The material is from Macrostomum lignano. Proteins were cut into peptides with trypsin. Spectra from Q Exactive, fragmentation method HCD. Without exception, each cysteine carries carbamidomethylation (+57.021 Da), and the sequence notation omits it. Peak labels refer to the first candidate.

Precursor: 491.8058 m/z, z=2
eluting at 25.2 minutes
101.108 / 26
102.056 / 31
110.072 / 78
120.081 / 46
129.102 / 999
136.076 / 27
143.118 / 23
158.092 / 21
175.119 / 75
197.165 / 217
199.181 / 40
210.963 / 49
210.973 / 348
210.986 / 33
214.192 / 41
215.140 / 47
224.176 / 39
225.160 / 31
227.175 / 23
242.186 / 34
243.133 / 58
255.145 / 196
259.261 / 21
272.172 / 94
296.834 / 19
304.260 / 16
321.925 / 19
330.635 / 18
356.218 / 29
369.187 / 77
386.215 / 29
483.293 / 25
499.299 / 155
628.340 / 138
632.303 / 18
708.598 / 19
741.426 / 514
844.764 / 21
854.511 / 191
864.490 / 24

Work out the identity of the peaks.
175.12	y1
272.17	y2
386.22	y3
499.30	y4
628.34	y5
741.43	y6
854.51	y7
242.19	b2
158.09	y1-17
255.15	y2-17
369.19	y3-17
224.18	b2-18
225.16	b2-17
101.11	a1
214.19	a2
483.29	parent-17(2+)
199.18	int IL-28
215.14	int LE-28
227.18	int IL
243.13	int LE
356.22	int ILE
102.06	imm(E)

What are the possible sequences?
KILEINPR
Estimated probability: 99%